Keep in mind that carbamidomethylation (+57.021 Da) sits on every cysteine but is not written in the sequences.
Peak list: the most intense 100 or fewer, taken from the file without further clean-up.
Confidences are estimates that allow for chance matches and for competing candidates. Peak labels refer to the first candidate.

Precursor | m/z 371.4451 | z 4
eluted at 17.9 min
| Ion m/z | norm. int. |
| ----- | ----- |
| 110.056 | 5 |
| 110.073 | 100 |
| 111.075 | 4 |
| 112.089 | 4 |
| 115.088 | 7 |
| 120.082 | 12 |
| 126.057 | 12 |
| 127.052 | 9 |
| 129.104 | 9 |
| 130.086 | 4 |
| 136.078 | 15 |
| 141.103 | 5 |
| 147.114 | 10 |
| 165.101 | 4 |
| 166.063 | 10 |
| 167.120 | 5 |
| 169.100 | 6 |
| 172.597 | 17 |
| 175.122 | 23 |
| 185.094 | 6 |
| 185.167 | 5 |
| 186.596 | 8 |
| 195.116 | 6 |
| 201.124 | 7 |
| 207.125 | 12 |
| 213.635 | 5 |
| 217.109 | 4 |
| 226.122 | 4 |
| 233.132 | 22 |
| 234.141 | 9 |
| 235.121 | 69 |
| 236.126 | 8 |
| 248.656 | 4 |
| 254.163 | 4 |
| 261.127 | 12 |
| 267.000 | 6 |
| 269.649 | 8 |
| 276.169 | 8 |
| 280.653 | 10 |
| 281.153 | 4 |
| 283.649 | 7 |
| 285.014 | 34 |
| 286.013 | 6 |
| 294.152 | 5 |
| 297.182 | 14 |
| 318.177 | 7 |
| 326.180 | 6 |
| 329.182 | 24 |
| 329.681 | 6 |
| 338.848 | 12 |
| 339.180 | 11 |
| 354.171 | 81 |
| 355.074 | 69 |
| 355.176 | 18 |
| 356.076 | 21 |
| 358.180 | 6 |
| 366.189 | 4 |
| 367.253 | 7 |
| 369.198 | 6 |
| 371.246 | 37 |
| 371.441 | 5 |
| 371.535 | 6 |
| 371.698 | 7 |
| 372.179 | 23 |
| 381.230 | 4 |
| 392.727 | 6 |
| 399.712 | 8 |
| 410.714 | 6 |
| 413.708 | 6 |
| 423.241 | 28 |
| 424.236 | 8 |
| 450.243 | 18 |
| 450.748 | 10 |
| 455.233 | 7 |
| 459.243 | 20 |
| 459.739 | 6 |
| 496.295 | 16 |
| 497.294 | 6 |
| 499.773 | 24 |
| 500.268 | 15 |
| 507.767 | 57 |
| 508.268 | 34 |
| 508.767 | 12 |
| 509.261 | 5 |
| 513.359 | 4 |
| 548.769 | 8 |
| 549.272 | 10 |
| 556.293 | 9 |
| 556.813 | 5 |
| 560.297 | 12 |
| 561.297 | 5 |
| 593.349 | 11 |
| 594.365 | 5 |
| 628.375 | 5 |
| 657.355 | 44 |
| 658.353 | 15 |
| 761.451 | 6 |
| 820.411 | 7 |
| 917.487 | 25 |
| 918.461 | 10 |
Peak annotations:
175.122: y1+ +R
276.169: y2+ +T
423.241: y3+ +F
560.297: y4+ +H
280.653: y4++
657.355: y5+ +P
329.182: y5++
820.411: y6+ +Y
410.714: y6++
917.487: y7+ +P
459.243: y7++
507.767: y8++ +P
338.848: y8+++
556.293: y9++ +P
235.121: b2+ +HP
186.596: b3++ +H
283.649: b5++ +PP
413.708: b7++ +PY
450.243: y7-H2O++
217.109: b2-H2O+
354.171: b3-H2O+
207.125: a2+
167.120: internal-PP-CO
195.116: internal-PP
233.132: internal-PY-CO
261.127: internal-PY
358.180: internal-PPY
455.233: internal-PPPY
110.073: immonium H
112.089: immonium R-NH3
120.082: immonium F
136.078: immonium Y
111.075: immonium H 13C
236.126: b2+ 13C
281.153: y4++ 13C
329.681: y5++ 13C
339.180: y8+++ 13C
355.176: b3-H2O+ 13C
450.748: y7-H2O++ 13C
508.268: y8++ 13C
508.767: y8++ 13C2
561.297: y4+ 13C
658.353: y5+ 13C
Ranking:
#1 HPHPPPYPHFTR 0.99
Modifications: none
Theoretical neutral mass: 1481.7317 Da
Precursor error: +13.2 ppm
Cleavages seen: 10 of 11
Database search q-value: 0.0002
Measured neutral mass: 1481.751 Da
Termini: one end was not made by the enzyme
Residues the ladder does not order: H1-P2

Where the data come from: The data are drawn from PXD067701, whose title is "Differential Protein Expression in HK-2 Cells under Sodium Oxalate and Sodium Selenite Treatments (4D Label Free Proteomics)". Species sampled: Homo sapiens. Recorded for this sample: strain: HK-2; material: cells. The digest was prepared with trypsin. Measured on Q Exactive (HCD).